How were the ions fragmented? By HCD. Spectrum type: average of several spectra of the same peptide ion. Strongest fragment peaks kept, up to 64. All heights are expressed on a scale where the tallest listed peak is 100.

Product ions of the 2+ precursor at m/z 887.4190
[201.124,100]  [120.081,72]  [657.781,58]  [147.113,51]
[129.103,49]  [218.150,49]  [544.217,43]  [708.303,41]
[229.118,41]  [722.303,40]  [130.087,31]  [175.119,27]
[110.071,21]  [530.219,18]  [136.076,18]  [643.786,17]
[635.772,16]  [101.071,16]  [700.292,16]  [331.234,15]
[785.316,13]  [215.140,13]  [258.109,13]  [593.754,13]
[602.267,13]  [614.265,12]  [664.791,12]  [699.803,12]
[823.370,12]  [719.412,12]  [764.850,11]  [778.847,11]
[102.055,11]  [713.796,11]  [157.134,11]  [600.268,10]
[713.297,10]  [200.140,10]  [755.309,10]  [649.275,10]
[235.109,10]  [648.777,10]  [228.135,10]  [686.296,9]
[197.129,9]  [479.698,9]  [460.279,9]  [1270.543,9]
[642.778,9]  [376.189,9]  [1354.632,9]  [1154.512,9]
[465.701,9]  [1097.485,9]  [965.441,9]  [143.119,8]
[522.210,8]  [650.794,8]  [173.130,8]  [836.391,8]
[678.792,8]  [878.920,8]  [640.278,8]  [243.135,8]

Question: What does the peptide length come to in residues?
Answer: Residues: 15.

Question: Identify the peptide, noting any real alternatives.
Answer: DIFSLTNEEVQELAK with a potassium ion in place of a proton (+37.956 Da) (unlocalised) - very high

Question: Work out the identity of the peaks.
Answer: y1 = 147.113; y2 = 218.150; y3 = 331.234; y4 = 460.279; y9 = 1097.485; b2 = 229.118; b3 = 376.189; y1-H2O = 129.103; y1-NH3 = 130.087; y2-H2O = 200.140; y8-H2O = 965.441; y13-NH3^2 = 764.850; a2 = 201.124; prec-NH3^2 = 878.920; imm. Q = 101.071; imm. E = 102.055; imm. F = 120.081

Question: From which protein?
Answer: Phosphoenolpyruvate synthase (ppsA, P23538), residues 290 to 304.

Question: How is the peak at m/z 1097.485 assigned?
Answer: The signal at m/z 1097.485 is annotated y9: the last 9 residues (NEEVQELAK), charge 1+.

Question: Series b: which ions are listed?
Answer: b2 and b3.